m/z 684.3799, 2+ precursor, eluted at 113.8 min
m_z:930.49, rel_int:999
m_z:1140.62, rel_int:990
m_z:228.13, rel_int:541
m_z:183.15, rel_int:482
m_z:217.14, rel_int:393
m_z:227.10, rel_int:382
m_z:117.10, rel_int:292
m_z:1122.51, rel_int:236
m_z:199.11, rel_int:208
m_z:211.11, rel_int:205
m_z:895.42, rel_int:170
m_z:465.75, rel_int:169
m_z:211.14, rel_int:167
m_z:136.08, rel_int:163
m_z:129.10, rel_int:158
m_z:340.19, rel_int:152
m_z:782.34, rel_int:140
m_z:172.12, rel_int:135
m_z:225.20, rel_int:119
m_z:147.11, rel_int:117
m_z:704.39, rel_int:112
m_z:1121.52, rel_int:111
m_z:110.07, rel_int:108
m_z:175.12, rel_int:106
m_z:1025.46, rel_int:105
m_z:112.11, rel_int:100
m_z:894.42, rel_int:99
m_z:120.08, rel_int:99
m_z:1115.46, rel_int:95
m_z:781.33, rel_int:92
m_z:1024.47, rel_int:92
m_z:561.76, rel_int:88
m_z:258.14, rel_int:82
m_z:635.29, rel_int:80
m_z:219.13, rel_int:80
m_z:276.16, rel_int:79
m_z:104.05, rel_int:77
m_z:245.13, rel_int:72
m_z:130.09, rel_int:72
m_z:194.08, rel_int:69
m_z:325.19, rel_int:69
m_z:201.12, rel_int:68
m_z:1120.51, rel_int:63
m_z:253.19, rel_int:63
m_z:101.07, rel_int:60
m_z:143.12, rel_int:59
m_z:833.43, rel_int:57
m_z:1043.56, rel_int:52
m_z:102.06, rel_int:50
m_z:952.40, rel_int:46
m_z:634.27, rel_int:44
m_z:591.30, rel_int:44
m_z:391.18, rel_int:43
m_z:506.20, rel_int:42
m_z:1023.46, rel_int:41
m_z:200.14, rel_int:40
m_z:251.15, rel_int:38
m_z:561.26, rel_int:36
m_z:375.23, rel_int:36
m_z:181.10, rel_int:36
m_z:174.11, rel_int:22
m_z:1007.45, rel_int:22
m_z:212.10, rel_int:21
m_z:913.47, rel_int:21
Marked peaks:
930.49  y8
1140.62  y10
228.13  b2
211.11  b2-NH3
465.75  y8^2+
340.19  int. IPE
704.39  y6
175.12  y1
325.19  b3
101.07  imm(Q)
833.43  y7
1043.56  y9
102.06  imm(E)
591.30  y5
200.14  a2
375.23  y3
913.47  y8-NH3
Leading candidate: VQPIPELSELSR
Confidence: almost certain
Other candidates: none
Formula: C60H102N16O20
Monoisotopic mass: 1366.7456 Da
Error: -0.3 ppm
Matched intensity: 41%
Bond coverage: 8 of 11
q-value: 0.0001
Protein: Unconventional myosin-XVIIIa (Myo18a, Q9JMH9)
Position in protein: 307-318
Species: Mus musculus
Measured neutral mass: 1366.745 Da
Residues whose order the peaks leave open: V1-Q2, S8-E9, L10-S11

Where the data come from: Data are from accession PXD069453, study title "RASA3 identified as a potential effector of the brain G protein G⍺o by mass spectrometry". The material is from Mus musculus. Sample details: material: whole brain lysate immunoprecipitate; treatment: control IgG IP; extract: gel plug in-gel tryptic digest. Proteolytic enzyme: trypsin. For these measurements the instrument was Q Exactive Plus.